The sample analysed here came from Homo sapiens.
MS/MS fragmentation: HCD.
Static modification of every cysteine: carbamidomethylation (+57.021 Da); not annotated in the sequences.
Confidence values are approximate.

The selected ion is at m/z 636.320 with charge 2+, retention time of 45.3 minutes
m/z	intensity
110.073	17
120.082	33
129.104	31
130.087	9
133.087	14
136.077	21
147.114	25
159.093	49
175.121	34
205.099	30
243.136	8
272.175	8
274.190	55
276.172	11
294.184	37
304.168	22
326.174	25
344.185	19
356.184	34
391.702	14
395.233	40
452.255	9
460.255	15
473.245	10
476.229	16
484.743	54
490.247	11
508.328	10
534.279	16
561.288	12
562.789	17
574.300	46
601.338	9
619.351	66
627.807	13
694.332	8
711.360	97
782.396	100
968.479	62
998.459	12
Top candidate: FGVWAHNGEVR
Probability: 0.99
Modified residues: none
Chemical formula: C58H82N18O15
Monoisotopic mass: 1270.6207 Da
Share of listed intensity explained: 69%
Bond coverage: 9 of 10
Neutral mass: 1270.625 Da
Stretches of unproven order: G8-E9
Assignments:
  110.073 immonium H
  120.082 immonium F
  159.093 immonium W
  175.121 y1
  205.099 b2
  274.190 y2
  276.172 a3
  304.168 b3
  356.184 y6(2+)
  391.702 y7(2+)
  460.255 y4
  476.229 y8-NH3(2+)
  484.743 y8(2+)
  490.247 b4
  534.279 y9(2+)
  561.288 b5
  562.789 y10(2+)
  574.300 y5
  627.807 parent-NH3(2+)
  694.332 y6-NH3
  711.360 y6
  782.396 y7
  968.479 y8
  998.459 b9